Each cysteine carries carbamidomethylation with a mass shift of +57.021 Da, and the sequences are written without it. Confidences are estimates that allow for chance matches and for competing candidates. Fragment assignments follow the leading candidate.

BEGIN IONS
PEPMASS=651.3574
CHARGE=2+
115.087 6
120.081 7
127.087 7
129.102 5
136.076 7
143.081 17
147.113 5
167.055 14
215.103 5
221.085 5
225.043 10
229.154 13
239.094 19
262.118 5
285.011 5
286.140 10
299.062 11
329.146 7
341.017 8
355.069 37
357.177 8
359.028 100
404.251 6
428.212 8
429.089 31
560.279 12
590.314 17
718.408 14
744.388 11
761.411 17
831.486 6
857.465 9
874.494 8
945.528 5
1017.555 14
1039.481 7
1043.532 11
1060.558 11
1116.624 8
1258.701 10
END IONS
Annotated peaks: 147.113 -> y1 +K, 404.251 -> y4 +ASV, 590.314 -> y6 +AD, 761.411 -> y7 +K[Carbamyl], 874.494 -> y8 +I, 945.528 -> y9 +A, 1060.558 -> y10 +D, 143.081 -> b2 +AA, 357.177 -> b4 +VD, 428.212 -> b5 +A, 129.102 -> y1-H2O, 229.154 -> y2-NH3, 744.388 -> y7-NH3, 857.465 -> y8-NH3, 1043.532 -> y10-NH3, 115.087 -> a2, 286.140 -> int. AVD
Proposed sequence: AAVDAIK[Carbamyl]ADASVK
Chance of being right: 90%
Modifications: carbamylation on K7 | Monoisotopic mass: 1300.6987 Da | Bond coverage: 8 of 12 | Neutral mass: 1300.700 Da | Order taken from the database: A8-D9, A10-V12

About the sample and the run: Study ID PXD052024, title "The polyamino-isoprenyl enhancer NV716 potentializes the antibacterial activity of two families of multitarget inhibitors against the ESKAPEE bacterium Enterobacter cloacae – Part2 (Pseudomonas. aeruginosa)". Biological source: Pseudomonas aeruginosa BWHPSA046. The sample: strain: PAO1; material: total cell lysate; extract: streptavidin enrichment of desthiobiotin-clicked proteins. The peptides come from proteins digested with trypsin. Measurements were performed with Q Exactive Plus as the instrument. Multiply charged fragments may be listed at their singly charged m/z, since the data were charge-deconvoluted.